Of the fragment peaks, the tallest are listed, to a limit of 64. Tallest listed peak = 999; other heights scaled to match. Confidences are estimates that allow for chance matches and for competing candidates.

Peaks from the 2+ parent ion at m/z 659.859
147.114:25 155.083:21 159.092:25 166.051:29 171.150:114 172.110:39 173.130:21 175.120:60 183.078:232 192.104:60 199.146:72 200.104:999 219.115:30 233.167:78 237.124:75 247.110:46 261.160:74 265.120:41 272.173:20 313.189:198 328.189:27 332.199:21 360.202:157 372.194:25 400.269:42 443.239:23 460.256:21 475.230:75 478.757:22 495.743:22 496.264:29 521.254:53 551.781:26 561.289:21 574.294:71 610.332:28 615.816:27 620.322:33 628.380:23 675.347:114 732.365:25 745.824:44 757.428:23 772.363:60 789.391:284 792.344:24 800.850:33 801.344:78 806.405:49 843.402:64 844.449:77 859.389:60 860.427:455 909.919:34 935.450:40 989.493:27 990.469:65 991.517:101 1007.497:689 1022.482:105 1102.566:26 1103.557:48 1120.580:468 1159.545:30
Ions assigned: [(1120.580, "y9"), (171.150, "a2"), (991.517, "y8"), (844.449, "y7"), (199.146, "b2"), (175.120, "y1"), (1103.557, "y9-NH3"), (400.269, "y3"), (496.264, "y8²⁺"), (610.332, "y10²⁺"), (328.189, "b3"), (551.781, "y9-H2O²⁺"), (1102.566, "y9-H2O"), (757.428, "y6"), (628.380, "y5"), (272.173, "y2")]
Hits:
- VVEFSELDKPR (0.99)
Elemental formula: C59H95N15O19 | Calculated monoisotopic mass: 1317.6929 Da | Share of listed intensity explained: 20% | Backbone bonds with an ion: 9 of 10 | Source protein: Nucleolar MIF4G domain-containing protein 1 (NOM1, Q5C9Z4)

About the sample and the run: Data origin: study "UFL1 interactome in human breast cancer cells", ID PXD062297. Species of origin: Homo sapiens. Experimental condition: strain: MDA-MB-231; material: cells; genotype: stable expression of Flag-UFL1; treatment: MG132; anti-Flag pull-down of Flag-UFL1; time: 6 h MG132; extract: anti-Flag immunoprecipitate, in-gel tryptic digest. Protease for the digest: trypsin. Spectra from Q Exactive, fragmentation method HCD.